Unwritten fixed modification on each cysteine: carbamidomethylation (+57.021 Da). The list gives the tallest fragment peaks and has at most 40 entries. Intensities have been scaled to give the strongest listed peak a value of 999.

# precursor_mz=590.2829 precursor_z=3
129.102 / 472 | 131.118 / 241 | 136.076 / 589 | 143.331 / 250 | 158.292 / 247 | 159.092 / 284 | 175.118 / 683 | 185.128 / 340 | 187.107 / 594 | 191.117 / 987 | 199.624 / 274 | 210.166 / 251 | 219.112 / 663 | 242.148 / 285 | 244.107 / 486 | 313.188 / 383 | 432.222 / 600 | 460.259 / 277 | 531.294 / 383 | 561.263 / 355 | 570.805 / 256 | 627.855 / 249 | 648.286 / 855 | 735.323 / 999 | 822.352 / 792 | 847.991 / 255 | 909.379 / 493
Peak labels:
- 175.118: y1 +R
- 432.222: y3 +QE
- 561.263: y4 +E
- 648.286: y5 +S
- 735.323: y6 +S
- 822.352: y7 +S
- 909.379: y8 +S
- 219.112: b2 +AF
- 460.259: b4 +LQ
- 531.294: b5 +A
- 191.117: a2
- 185.128: int AI
- 242.148: int LQ
- 313.188: int LQA
Plausible peptides:
* AFLQAIESSSSSEQER (0.99)
Molecular formula: C73H117N21O30 | Share of listed intensity explained: 65% | Cleavages seen: 10 of 15 | From protein: Uncharacterized protein (ASPBRDRAFT_78426, A0A1L9U7X2) | Neutral mass: 1767.827 Da

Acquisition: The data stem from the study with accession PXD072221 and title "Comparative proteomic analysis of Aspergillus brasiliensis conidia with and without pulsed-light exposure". This one is from Aspergillus brasiliensis CBS 101740. Sample conditions: strain: CBS 101740; material: conidia; treatment: pulsed light; dose: 1.24 J/cm2. Cleavage enzyme: trypsin. Instrument = Q Exactive HF.